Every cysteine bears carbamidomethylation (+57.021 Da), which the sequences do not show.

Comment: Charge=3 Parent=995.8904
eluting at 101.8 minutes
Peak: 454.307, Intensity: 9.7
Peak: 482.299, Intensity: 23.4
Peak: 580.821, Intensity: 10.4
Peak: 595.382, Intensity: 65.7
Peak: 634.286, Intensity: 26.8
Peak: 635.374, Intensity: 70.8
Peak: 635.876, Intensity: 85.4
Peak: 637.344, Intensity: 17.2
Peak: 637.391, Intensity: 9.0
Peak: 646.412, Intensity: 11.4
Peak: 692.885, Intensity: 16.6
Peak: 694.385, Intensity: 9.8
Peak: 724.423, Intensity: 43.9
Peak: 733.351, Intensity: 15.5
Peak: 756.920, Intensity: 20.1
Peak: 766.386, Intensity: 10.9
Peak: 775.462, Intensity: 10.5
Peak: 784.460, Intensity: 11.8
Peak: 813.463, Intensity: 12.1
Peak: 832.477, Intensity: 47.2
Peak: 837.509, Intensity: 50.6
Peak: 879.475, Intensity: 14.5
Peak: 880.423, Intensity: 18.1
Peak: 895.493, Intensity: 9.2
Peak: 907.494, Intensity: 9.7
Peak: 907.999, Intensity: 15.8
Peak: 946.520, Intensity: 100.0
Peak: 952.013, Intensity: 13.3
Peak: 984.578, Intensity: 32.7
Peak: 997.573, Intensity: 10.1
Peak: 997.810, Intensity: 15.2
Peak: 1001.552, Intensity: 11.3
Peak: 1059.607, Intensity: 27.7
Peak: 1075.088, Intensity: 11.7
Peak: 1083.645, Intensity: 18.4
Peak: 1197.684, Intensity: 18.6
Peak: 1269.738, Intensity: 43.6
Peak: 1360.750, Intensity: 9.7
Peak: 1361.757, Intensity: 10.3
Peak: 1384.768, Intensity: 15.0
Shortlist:
#1 LSPLAIELFVNYIQDPLINGETTAIIK 99%
Chemical formula: C139H225N31O41
Theoretical neutral mass: 2984.6474 Da
Precursor mass error: +0.7 ppm
Bond coverage: 16 of 26
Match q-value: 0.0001
Neutral mass: 2984.649 Da
Peak annotations:
- y6, 646.412
- y7, 775.462
- y8, 832.477
- y9, 946.520
- y10, 1059.607
- y12, 1269.738
- y12 2+, 635.374
- y13, 1384.768
- y13 2+, 692.885
- y14 2+, 756.920
- y15 2+, 813.463
- y17 2+, 952.013
- y18 2+, 1001.552
- y19 2+, 1075.088
- b5, 482.299
- b6, 595.382
- b7, 724.423
- b8, 837.509
- b9, 984.578
- b10, 1083.645
- b11, 1197.684
- b12, 1360.750
- internal PLAIEL, 637.391
- y12 2+ iso1, 635.876
- b12 iso1, 1361.757

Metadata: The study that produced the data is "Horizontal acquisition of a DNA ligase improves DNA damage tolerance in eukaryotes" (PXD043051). The sample was prepared from Adineta vaga. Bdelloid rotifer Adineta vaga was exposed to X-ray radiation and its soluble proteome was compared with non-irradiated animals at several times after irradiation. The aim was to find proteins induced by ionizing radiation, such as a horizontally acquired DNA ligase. Experimental condition: material: whole animal soluble protein extract. Peptides were produced with trypsin as the protease. Instrument: timsTOF Pro.